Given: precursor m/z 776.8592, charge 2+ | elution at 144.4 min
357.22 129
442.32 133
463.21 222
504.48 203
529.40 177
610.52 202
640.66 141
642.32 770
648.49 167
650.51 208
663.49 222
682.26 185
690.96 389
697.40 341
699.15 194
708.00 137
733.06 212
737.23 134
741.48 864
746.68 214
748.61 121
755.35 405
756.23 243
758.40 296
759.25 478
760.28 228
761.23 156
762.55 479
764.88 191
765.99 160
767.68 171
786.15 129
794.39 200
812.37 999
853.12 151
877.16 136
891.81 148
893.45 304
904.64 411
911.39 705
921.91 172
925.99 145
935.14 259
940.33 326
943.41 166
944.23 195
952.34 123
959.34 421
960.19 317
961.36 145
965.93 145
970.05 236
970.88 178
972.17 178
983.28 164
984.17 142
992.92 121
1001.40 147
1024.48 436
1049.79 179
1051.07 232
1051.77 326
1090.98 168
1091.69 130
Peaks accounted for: 463.21 y5 | 697.40 y7 | 812.37 y8 | 911.39 y9 | 1024.48 y10 | 690.96 y13++ | 642.32 b5 | 741.48 b6 | 943.41 b8
Peptide call: [Carbamyl]-ELDQLVDSFGDSGK
Posterior probability: 0.90
Modifications: carbamylation on the N-terminus; Chemical formula: C65H101N17O27; Mass error: -0.9 ppm; Bond coverage: 7 of 13; Protein: Cell division protein FtsX (ftsX, O34876); Residues: 97-110; Taxon: Bacillus subtilis

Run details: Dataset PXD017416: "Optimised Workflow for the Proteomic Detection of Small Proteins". The sample was taken from Bacillus subtilis subsp. subtilis str. 168. Recorded for this sample: strain: 168 trp+; material: cells; extract: Lys-C digest; method: LTQ Orbitrap Elite, CID. MS/MS fragmentation: CID. The fragment scans are low resolution (about ±0.5 m/z).